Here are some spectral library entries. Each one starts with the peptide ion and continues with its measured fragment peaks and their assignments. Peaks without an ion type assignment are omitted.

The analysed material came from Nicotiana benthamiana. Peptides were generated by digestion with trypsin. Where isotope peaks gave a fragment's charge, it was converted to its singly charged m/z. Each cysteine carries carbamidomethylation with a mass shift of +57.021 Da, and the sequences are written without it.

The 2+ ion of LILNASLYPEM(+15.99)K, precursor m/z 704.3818
129.10 22 y1-H2O
136.08 39 immonium Y
147.11 31 y1
199.18 89 a2
227.18 83 b2
520.24 100 y4
683.31 36 y5
883.42 33 y7
954.46 38 y8
1068.50 42 y9
1181.59 57 y10
Confidence: 99%

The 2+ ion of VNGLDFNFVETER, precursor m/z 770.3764
120.08 100 immonium F
175.12 31 y1
214.12 21 b2
271.14 36 b3
534.25 19 y4
633.32 23 y5
780.39 29 y6
894.43 41 y7
1041.50 49 y8
1156.52 88 y9
1326.63 49 y11
Confidence: 99%

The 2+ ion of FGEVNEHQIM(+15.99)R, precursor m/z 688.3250
120.08 6 immonium F
175.12 9 y1
205.10 9 b2
322.15 3 y2
334.14 21 b3
433.21 3 b4
435.24 3 y3
499.30 5 y4-CH4SO
563.30 8 y4
636.36 10 y5-CH4SO
679.32 3 prec-H2O++
700.36 13 y5
765.40 6 y6-CH4SO
813.35 3 b7
829.40 6 y6
879.44 17 y7-CH4SO
941.41 4 b8
943.44 19 y7
978.51 10 y8-CH4SO
1026.50 3 a9
1042.51 14 y8
1054.50 3 b9
1107.55 3 y9-CH4SO
1164.57 9 y10-CH4SO
1171.55 4 y9
1228.57 9 y10
1375.64 100 prec
Confidence: 99%

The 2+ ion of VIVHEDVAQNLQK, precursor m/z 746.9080
110.07 5 immonium H
129.10 6 y1-H2O
147.11 9 y1
171.11 8 VA internal
185.16 5 a2
213.16 8 b2
228.13 4 NL internal
258.14 5 y2-NH3
915.49 6 y8
1044.53 10 y9
1105.56 4 b10
1181.59 32 y10
1218.65 4 b11
1263.64 100 y11-NH3
1280.66 16 y11
Confidence: 99%